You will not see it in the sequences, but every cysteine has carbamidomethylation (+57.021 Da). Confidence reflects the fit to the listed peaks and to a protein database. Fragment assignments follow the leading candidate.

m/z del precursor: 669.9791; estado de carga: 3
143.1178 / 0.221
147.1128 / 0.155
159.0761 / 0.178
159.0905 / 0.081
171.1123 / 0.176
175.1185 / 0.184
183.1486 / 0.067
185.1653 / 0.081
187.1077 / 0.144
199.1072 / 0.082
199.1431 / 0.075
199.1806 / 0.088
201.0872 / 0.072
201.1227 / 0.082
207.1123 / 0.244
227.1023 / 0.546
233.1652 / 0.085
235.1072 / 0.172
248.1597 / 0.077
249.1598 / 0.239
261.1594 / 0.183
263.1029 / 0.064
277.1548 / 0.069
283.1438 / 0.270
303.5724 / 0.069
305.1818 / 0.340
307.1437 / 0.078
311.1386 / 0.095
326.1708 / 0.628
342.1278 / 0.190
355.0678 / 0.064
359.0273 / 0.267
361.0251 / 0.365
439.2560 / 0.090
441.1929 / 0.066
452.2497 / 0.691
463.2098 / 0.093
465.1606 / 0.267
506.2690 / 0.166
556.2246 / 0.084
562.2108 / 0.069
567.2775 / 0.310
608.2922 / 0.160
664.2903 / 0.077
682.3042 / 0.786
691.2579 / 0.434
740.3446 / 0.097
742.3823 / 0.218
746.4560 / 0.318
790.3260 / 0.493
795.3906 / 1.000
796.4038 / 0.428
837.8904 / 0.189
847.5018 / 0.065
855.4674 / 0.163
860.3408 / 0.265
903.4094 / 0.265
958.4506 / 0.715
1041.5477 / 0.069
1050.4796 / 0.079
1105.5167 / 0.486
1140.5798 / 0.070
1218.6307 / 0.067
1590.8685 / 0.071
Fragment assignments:
ion	m/z
y7	795.3906
y6	682.3042
y8	958.4506
y4	452.2497
int PEV	326.1708
int PE	227.1023
b7	790.3260
y9	1105.5167
b6	691.2579
y3	305.1818
y5	567.2775
int FY-CO	283.1438
b4	465.1606
b8	903.4094
a2	207.1123
int YL-CO	249.1598
int DPE	342.1278
int LF	261.1594
int GT	159.0761
b2	235.1072
y1	147.1128
int FY	311.1386
int PEVL	439.2560
int LF-CO	233.1652
int PE-CO	199.1072
b9	1050.4796
y2	248.1597
int YL	277.1548
b5	562.2108
int DF	263.1029
Ranked matches:
1. YADDPEVLFYLDDFGTK, near certain, 99%
Chemical formula: C94H130N18O31
Calculated mass: 2006.9149 Da
Precursor mass error: +0.3 ppm
Backbone bonds with an ion: 14 of 16
Protein: Collagen alpha-6(VI) chain (COL6A6, A6NMZ7)
Protein positions: 853-869
Organism: Homo sapiens
Precursor neutral mass: 2006.915 Da

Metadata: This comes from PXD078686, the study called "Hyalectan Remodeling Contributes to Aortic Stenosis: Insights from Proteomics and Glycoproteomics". Biological source: Homo sapiens. Human aortic valve leaflets from heart transplant donors (controls) and from patients with calcific aortic valve disease, the latter split into noncalcified and calcified regions, were profiled by extracellular matrix proteomics to study hyalectan remodelling. This dataset holds the guanidine hydrochloride (core matrisome) extracts. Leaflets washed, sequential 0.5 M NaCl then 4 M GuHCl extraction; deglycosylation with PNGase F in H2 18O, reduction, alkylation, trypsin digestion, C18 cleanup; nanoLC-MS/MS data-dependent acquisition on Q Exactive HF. Digestion enzyme: trypsin. Spectra were acquired by HCD fragmentation; the instrument was Q Exactive HF.